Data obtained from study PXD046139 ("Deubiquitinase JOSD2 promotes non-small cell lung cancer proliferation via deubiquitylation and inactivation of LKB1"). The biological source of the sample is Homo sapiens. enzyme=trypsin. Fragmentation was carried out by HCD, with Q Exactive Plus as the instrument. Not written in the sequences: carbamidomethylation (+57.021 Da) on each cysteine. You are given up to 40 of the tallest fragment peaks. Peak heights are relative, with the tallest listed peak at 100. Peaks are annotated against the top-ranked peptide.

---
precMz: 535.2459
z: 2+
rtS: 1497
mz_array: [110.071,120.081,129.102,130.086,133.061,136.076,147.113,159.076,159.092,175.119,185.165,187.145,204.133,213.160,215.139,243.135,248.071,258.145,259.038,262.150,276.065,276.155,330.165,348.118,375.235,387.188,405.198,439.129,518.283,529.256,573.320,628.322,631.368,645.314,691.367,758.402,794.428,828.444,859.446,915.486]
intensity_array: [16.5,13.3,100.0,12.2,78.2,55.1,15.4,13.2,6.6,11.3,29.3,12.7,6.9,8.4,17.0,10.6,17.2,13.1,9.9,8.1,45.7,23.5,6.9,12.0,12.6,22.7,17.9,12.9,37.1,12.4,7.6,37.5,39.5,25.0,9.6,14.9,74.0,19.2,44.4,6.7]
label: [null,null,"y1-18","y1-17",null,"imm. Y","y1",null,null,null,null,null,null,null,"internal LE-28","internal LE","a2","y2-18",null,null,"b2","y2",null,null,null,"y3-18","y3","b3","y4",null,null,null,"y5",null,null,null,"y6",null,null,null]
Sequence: DCYLLEEK - confident
Formula: C46H72N10O17S
Mass error: -2.3 ppm
Intensity explained: 55%
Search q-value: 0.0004